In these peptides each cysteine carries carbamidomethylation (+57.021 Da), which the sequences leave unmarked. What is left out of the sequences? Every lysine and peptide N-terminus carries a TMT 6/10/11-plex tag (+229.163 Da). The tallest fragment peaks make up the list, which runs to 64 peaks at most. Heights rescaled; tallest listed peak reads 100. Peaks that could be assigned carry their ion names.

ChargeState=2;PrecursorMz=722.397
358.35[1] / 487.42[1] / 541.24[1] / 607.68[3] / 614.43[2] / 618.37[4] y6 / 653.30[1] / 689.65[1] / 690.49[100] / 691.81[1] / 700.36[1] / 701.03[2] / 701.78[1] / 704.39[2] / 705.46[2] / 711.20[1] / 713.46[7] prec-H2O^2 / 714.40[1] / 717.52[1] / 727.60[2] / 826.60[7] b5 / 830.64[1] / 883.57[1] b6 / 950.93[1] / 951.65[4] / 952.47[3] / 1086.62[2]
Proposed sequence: QQQLVGPAM[Oxidation]AR
Estimated confidence: 90%
PTMs: oxidation on M9 | Chemical formula: C58[13C]4H107N18[15N]O18S | Share of listed intensity explained: 12% | Bonds covered: 2 of 10 | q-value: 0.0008 | Protein: EMILIN-1 (Emilin1, Q99K41) | Species: Mus musculus | Precursor neutral mass: 1442.779 Da

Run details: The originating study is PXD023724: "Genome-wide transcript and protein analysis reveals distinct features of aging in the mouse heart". Organism of origin: Mus musculus. Conditions of this sample: strain: Diversity Outbred; material: heart; mixed in run: 10 mice of ages 6, 12 and 18 months, both sexes. The protein sample was treated with trypsin for digestion. Instrument: Orbitrap Fusion (fragmentation by CID). Fragment masses are of low resolution, good to about 0.5 m/z.